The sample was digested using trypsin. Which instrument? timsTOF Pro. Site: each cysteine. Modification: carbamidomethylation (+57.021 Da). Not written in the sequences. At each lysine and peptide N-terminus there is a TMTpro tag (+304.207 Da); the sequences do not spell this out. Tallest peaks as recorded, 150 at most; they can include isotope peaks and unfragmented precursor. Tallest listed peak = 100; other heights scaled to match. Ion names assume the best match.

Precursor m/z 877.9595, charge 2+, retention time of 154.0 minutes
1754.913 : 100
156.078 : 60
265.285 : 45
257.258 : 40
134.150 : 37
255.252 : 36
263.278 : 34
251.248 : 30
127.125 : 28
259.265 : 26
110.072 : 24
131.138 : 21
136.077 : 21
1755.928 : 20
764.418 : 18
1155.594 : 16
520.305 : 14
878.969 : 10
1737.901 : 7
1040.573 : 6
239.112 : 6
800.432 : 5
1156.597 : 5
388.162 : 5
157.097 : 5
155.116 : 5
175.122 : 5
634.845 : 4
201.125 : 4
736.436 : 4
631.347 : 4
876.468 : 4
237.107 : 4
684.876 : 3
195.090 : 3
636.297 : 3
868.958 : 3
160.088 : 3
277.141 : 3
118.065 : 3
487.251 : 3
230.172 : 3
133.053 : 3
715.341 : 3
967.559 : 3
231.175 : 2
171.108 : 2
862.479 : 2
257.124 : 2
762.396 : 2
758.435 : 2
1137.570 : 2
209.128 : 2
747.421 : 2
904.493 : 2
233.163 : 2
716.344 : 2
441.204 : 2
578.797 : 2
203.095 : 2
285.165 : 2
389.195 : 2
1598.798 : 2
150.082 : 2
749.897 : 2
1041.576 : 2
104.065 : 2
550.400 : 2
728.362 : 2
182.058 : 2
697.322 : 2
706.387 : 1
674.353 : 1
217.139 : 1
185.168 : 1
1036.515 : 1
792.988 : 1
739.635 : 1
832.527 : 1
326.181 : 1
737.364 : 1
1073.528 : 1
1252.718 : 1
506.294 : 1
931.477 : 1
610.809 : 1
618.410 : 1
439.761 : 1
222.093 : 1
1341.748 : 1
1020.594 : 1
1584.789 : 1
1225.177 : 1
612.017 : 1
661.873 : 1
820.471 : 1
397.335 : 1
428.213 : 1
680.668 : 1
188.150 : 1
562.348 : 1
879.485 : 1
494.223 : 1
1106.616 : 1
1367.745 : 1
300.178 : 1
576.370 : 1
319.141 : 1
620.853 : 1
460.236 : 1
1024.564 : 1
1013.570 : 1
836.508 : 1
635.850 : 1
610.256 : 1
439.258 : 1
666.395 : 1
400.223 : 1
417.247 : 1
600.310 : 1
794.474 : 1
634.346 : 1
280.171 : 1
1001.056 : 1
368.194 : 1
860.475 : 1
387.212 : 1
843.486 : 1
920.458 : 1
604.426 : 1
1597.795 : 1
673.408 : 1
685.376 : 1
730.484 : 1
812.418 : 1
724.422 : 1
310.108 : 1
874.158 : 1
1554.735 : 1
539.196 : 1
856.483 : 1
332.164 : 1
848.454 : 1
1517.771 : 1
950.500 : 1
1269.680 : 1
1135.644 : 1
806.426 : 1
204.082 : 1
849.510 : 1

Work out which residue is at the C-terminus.
It is histidine (H).

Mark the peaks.
110.072 H immonium
127.125 reporter
131.138 reporter
134.150 reporter
136.077 Y immonium
156.078 y1
239.112 y2-H2O
257.124 y2
332.164 internal-VMT
388.162 y3
487.251 y8-H2O^2+
520.305 b2
600.310 y5
636.297 internal-PFLYD
697.322 y6-H2O
715.341 y6
716.344 y6 iso1
764.418 b4
860.475 b5-NH3
868.958 precursor-H2O^2+
1040.573 b6
1041.576 b6 iso1
1137.570 b7-H2O
1155.594 b7
1156.597 b7 iso1
1367.745 b9
1754.913 precursor
1755.928 precursor iso1

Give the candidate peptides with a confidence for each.
#1 NTPFLYDLVMTH (prob. 99%)

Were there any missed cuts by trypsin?
There are none.

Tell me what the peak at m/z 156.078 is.
m/z 156.078 is y1: the last residue (H), charge 1+.

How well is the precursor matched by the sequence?
Calculation gives m/z 877.9590, hence an error of +0.6 ppm.